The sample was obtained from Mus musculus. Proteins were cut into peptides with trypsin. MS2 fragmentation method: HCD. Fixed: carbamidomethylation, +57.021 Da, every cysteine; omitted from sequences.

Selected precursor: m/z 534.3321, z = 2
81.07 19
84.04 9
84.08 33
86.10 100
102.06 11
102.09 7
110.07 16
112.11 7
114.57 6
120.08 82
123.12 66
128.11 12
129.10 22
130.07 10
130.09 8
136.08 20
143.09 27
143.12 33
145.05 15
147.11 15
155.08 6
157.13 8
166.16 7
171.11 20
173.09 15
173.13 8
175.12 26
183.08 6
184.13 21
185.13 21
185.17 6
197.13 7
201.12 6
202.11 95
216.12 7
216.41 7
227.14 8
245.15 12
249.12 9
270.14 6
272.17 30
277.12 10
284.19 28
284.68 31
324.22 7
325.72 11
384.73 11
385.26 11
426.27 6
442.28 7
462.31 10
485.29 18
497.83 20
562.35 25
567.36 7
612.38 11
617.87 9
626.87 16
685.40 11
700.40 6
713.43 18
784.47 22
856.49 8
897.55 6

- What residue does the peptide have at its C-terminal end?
  Arginine, symbol R.

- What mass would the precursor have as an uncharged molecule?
  1066.650 Da, found by subtracting 1.00728 from the m/z and multiplying the difference by 2.

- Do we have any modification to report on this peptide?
  No modifications to list.

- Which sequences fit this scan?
  GLLATNLLPR
Estimated confidence: firm
Alternatives: none in contention

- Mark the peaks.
  86.10 L/I immonium, 143.12 a2, 272.17 y2, 175.12 y1, 784.47 y7, 171.11 b2, 713.43 y6, 385.26 y3, 612.38 y5, 897.55 y8